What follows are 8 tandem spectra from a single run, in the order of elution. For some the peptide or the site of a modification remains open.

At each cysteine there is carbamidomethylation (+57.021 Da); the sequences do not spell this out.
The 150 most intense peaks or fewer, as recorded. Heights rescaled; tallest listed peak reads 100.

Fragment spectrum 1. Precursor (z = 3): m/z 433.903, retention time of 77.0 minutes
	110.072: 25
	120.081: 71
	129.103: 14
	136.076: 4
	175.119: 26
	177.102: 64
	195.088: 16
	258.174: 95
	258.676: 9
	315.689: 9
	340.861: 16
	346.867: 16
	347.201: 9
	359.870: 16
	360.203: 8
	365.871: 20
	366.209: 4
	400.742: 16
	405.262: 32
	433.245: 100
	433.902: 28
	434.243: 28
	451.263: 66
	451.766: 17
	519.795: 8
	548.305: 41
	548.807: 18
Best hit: GFGHTLGN[Deamidated]ALRR (98%)
Bond coverage: 7 of 11; Protein match: DNA-directed RNA polymerase subunit alpha (rpoA, Q88QL1); Position in protein: 34-45; Protein's organism: Pseudomonas putida; Neutral mass: 1298.687 Da
Explained peaks:
imm. H 110.072
imm. F 120.081
y1 175.119
a2 177.102
GH internal 195.088
y4^2 258.174
y4^2 M+1 258.676
y5^2 315.689
y9^3 346.867
y9^3 M+1 347.201
y10^3 365.871
y10^3 M+1 366.209
y7^2 400.742
precursor^3 433.902
y8^2 451.263
y8^2 M+1 451.766
y9^2 519.795
y10^2 548.305
y10^2 M+1 548.807

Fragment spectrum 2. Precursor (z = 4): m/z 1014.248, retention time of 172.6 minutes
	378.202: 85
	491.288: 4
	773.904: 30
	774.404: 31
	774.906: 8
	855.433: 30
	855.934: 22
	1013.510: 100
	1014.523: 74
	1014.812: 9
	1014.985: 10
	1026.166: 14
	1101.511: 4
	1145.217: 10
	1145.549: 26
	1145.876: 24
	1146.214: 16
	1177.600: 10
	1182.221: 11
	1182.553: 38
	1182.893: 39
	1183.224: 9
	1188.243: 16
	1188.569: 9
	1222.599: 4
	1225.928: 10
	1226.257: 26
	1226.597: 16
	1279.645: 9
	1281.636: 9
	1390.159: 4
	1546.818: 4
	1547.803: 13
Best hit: TYLLQDQDGQITDAHSISAGLDYPGIGPEHAYLHEVK picked at isotope +2 (50%); else TYLLQDEDGQITDAHSISAGLDYPGIGPEHAYLHEVK picked at isotope +1 (5%); else none of these (45%)
Another sequence also explains some of the peaks.
Neutral mass: 4052.963 Da (M+2 peak)
Explained peaks under the best match:
b3 378.202
b4 491.288
y14^2 773.904
y14^2 M+1 774.404
y14^2 M+2 774.906
y15^2 855.433
y15^2 M+1 855.934
y32^3 1145.217
y32^3 M+1 1145.549
y32^3 M+2 1145.876
y32^3 M+3 1146.214
y11 1279.645
y14 1546.818

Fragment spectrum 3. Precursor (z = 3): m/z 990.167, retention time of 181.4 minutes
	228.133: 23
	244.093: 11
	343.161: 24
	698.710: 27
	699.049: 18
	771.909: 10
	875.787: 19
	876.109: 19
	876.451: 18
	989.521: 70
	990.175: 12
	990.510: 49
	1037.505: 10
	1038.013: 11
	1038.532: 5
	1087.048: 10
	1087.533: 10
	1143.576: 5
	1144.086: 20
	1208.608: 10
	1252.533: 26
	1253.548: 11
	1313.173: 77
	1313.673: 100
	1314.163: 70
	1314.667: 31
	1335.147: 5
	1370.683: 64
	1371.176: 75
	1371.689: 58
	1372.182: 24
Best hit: VQDPLEIVGLRETSTTTCTGVEMFRK picked at isotope +1 (30%); else VQDPLEIVGLRDTTTTTCTGVEMFRK picked at isotope +1 (30%); else none of these (40%)
Another sequence also explains some of the peaks.
Neutral mass: 2967.479 Da (M+1 peak)
Explained peaks under the best match:
b2 228.133
QD internal 244.093
b3 343.161
y23^3 875.787
y18^2 1037.505
y18^2 M+1 1038.013
y19^2 1087.048
y20^2 1143.576
y20^2 M+1 1144.086
y23^2 1313.173
y23^2 M+1 1313.673
y24^2 1370.683
y24^2 M+1 1371.176
y24^2 M+2 1371.689
y24^2 M+3 1372.182

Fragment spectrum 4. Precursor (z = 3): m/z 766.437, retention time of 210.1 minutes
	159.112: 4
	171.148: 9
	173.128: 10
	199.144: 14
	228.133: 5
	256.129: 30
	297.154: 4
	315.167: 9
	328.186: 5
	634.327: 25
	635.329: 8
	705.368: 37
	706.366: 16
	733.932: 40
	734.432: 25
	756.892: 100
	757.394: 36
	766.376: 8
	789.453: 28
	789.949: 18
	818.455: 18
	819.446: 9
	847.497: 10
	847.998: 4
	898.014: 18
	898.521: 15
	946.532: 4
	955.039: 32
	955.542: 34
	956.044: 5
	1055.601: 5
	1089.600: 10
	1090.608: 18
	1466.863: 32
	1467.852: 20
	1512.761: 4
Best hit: VSSLNTVQPAALKELNQILEK picked at isotope +2 (60%); else none of these (40%)
Neutral mass: 2296.289 Da (M+2 peak)
Explained peaks:
a2 159.112
LN internal 228.133
b3-H2O 256.129
QPA internal 297.154
SLN internal 315.167
y13^2 733.932
y13^2 M+1 734.432
y14-NH3^2 789.453
y14-NH3^2 M+1 789.949
y15^2 847.497
y15^2 M+1 847.998
y16^2 898.014
y16^2 M+1 898.521
y17-NH3^2 946.532
y17^2 955.039
y17^2 M+1 955.542
y17^2 M+2 956.044
y20-H2O^2 1089.600
y13 1466.863

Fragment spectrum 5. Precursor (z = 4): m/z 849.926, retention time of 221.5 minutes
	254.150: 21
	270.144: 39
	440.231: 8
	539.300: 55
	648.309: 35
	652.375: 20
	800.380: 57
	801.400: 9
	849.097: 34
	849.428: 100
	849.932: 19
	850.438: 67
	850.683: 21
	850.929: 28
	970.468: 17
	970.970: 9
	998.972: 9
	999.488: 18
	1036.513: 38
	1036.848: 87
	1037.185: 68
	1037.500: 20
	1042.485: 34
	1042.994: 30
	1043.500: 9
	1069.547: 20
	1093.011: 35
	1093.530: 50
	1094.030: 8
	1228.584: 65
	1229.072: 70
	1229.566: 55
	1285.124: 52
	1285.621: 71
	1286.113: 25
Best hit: TSVPGVWVIGDVTSGPMLAHKAEDEAVACIER picked at isotope +2 (90%)
Bond coverage: 10 of 31; Neutral mass: 3395.675 Da (M+2 peak)
Explained peaks:
VPG internal 254.150
b3-H2O 270.144
PGVWV internal 539.300
y5 648.309
PGVWVI internal 652.375
y22^3 800.380
y7-NH3 801.400
y17^2 970.468
y17^2 M+1 970.970
y18^2 998.972
y29^3 1036.513
y29^3 M+1 1036.848
y29^3 M+2 1037.185
y19^2 1042.485
y19^2 M+1 1042.994
y19^2 M+2 1043.500
y30^3 1069.547
y20^2 1093.011
y23^2 1228.584
y24^2 1285.124
y24^2 M+1 1285.621
y24^2 M+2 1286.113

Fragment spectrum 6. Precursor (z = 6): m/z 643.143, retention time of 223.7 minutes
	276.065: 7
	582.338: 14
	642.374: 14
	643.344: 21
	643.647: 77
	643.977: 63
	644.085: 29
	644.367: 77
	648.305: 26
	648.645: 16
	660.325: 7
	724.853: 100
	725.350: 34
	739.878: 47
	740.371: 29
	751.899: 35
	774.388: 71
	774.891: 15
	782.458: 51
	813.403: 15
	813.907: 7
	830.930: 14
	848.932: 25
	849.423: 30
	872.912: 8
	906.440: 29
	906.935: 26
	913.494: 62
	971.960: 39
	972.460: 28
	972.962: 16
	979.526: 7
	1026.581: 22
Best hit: NADELAQKYAALCDVFVMDAFGTAHRAEGSTHGVAK picked at isotope +3 (35%); else N[Deamidated]ADELAQKYAALCDVFVMDAFGTAHRAEGSTHGVAK picked at isotope +2 (15%); else none of these (50%)
The extra dalton could be deamidation or an isotope peak.
Neutral mass: 3852.814 Da (M+3 peak)
Explained peaks under the best match:
CD internal 276.065
y19^3 648.305
y19^3 M+1 648.645
b13^2 724.853
b13^2 M+1 725.350
y15^2 739.878
y16^2 813.403
y16^2 M+1 813.907
y17^2 848.932
y18^2 906.440
y18^2 M+1 906.935
y19^2 971.960
y19^2 M+1 972.460
y19^2 M+2 972.962

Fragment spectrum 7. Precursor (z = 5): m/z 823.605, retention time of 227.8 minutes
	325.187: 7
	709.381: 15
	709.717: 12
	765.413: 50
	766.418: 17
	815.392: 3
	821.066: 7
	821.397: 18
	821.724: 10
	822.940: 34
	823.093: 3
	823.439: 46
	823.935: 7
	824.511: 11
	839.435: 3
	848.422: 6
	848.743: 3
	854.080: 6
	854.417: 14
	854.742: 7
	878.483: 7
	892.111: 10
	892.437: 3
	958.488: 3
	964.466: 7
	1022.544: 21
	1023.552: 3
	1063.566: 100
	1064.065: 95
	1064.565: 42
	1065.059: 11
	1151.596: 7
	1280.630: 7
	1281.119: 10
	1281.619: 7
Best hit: CLTGYDLAHLRDEQGRFNLNSVLCGAEGSLGYVVEAK picked at isotope +2 (50%); else none of these (50%)
Neutral mass: 4112.989 Da (M+2 peak)
Explained peaks:
y7 765.413
y7 M+1 766.418
b21^3 821.066
b21^3 M+1 821.397
b21^3 M+2 821.724
b22^3 854.080
b22^3 M+1 854.417
y8 878.483
y10 1022.544
y10 M+1 1023.552
y11 1151.596
b22^2 1280.630

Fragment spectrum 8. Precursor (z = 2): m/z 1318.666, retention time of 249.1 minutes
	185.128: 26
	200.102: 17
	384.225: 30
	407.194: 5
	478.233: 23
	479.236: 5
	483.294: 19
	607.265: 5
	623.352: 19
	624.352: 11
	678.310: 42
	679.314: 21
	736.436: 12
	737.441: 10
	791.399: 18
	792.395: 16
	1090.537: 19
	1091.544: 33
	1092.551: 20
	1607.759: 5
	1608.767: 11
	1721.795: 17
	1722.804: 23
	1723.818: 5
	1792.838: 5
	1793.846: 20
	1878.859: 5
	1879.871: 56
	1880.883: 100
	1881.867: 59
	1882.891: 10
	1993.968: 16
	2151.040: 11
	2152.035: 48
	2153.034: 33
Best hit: AIAQVGTISANSDNSIGDIIAEAM[Oxidation]EK picked at isotope +2 (90%)
Bond coverage: 8 of 25; Neutral mass: 2635.317 Da (M+2 peak)
Explained peaks:
b2 185.128
b4 384.225
b5 483.294
b7-H2O 623.352
b7-H2O M+1 624.352
b8-H2O 736.436
b8-H2O M+1 737.441
y15 1608.767
y16 1722.804
y16 M+1 1723.818
y17 1793.846
y18 1880.883
y19 1993.968
y21 2152.035
y21 M+1 2153.034

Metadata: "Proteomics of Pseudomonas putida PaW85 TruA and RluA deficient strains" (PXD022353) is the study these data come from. The origin of the sample is Pseudomonas putida KT2440. Recorded for this sample: strain: PaW85 (KT2440 isogenic); material: whole cells; genotype: truA deletion; medium: M9 glucose + casamino acids; time: mid-log phase. Proteins were digested with trypsin. The instrument used was LTQ Orbitrap XL.